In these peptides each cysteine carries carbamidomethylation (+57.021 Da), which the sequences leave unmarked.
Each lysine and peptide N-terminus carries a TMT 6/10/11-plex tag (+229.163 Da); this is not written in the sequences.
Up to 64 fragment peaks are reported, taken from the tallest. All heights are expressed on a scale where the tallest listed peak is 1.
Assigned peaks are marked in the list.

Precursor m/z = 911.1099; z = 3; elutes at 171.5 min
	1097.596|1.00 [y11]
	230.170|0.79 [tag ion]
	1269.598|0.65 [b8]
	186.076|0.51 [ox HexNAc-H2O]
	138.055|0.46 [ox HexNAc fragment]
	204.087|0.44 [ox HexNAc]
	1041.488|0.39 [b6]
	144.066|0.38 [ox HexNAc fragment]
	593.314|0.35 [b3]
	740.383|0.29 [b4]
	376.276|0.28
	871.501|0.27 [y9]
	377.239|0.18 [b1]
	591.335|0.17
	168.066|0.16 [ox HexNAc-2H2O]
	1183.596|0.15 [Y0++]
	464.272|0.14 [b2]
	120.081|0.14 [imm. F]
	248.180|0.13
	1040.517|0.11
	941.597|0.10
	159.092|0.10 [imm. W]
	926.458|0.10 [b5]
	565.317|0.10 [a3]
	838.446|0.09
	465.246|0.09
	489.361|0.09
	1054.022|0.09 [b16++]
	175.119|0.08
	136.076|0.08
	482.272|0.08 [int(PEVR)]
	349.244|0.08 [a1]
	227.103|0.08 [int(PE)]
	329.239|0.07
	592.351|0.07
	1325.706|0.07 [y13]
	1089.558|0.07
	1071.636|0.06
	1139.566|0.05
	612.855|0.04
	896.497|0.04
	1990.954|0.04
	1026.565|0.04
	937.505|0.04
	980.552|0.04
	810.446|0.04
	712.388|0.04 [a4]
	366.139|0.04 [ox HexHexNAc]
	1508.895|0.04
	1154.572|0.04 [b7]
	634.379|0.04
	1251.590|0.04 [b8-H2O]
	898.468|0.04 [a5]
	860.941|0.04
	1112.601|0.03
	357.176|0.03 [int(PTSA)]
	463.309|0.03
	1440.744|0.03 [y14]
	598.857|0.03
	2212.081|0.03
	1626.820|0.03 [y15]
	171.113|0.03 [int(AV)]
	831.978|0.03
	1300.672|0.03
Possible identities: {"FSEFWDLDPEVRPTSAVAA + O-linked sugar of composition HexNAc1Hex1 (+365.132 Da) (site open)": "good, 90%"}

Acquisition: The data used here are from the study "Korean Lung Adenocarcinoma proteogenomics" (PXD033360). Sample organism: Homo sapiens. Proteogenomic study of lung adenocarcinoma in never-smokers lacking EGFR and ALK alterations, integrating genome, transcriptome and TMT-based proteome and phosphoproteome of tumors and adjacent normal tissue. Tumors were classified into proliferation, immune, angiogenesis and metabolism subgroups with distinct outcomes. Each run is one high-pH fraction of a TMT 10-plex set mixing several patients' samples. Experimental condition: material: lung tissue; clinical group: never-smoker lung adenocarcinoma without EGFR or ALK alteration; extract: tryptic peptides, high-pH reversed-phase fraction, global proteome; fraction: 15. Protease: trypsin. The measurements used Q Exactive as the mass spectrometer and HCD for fragmentation.